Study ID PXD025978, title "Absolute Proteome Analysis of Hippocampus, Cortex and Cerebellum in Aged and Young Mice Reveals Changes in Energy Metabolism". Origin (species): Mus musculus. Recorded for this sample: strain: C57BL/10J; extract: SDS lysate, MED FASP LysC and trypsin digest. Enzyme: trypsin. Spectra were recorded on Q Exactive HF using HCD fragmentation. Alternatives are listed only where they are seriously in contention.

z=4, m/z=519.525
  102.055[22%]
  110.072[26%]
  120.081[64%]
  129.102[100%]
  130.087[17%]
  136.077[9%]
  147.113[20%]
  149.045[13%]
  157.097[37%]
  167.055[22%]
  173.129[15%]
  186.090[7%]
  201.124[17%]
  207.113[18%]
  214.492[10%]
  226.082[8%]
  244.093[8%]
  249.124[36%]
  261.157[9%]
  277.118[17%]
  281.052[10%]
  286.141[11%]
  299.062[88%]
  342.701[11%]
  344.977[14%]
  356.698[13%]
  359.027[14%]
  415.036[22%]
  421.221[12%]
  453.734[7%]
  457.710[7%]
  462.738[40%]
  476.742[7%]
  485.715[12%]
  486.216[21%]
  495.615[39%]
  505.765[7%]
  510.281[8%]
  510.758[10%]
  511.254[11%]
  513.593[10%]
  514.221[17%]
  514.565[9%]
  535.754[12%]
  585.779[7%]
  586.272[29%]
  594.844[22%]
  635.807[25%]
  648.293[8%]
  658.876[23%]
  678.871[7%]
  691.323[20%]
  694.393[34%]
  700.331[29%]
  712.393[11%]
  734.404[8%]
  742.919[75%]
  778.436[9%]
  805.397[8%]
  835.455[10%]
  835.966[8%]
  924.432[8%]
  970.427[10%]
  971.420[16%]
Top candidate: FEENAPAQSTGVRRQGSIK
Certainty: high, 90%
Runners-up: none
Elemental formula: C87H143N29O30
Theoretical neutral mass: 2074.0556 Da
Bond coverage: 8 of 18
Organism: Mus musculus
Order not shown by the fragments: F1-E2, S9-I18
Fragment annotation: 102.06 = E immonium | 120.08 = F immonium | 129.10 = y1-H2O | 130.09 = y1-NH3 | 147.11 = y1 | 249.12 = a2 | 277.12 = b2 | 495.62 = y14^3+ | 594.84 = y11^2+ | 658.88 = y12^2+ | 694.39 = y13^2+ | 734.40 = y14-NH3^2+ | 742.92 = y14^2+ | 778.44 = y15^2+ | 835.46 = y16^2+